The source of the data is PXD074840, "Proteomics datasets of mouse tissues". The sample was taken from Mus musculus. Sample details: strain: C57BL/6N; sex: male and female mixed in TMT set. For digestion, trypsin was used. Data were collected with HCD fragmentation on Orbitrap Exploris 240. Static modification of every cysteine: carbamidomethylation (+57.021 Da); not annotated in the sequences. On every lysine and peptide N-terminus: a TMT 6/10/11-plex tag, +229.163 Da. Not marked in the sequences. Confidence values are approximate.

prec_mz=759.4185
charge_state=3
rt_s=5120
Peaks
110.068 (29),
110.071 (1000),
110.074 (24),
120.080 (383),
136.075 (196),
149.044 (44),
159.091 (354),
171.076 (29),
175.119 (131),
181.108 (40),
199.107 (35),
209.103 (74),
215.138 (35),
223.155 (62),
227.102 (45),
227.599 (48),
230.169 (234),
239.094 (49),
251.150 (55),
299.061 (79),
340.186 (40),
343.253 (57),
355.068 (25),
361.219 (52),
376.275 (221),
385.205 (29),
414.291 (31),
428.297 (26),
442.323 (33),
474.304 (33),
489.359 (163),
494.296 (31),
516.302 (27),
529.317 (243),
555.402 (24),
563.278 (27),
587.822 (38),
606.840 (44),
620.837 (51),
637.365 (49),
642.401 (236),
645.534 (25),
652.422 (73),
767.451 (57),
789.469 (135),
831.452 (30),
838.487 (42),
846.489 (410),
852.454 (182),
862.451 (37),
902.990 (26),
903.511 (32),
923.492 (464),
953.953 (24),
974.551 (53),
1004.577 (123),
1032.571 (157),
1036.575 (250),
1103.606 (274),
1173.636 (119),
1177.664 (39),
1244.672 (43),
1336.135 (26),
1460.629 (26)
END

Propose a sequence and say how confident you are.
* LADLFGWAHLANTYISVR, 99%

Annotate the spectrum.
mz,ion
110.071,imm(H)
120.080,imm(F)
136.075,imm(Y)
159.091,imm(W)
175.119,y1
181.108,internal AH-CO
209.103,internal AH
223.155,internal HL-CO
230.169,cleaved tag
251.150,internal HL
343.253,b1
361.219,y3
414.291,b2
474.304,y4
529.317,b3
620.837,b9^2
637.365,y5
642.401,b4
789.469,b5
846.489,b6
852.454,y7
923.492,y8
1004.577,a7
1032.571,b7
1036.575,y9
1103.606,b8
1173.636,y10
1244.672,y11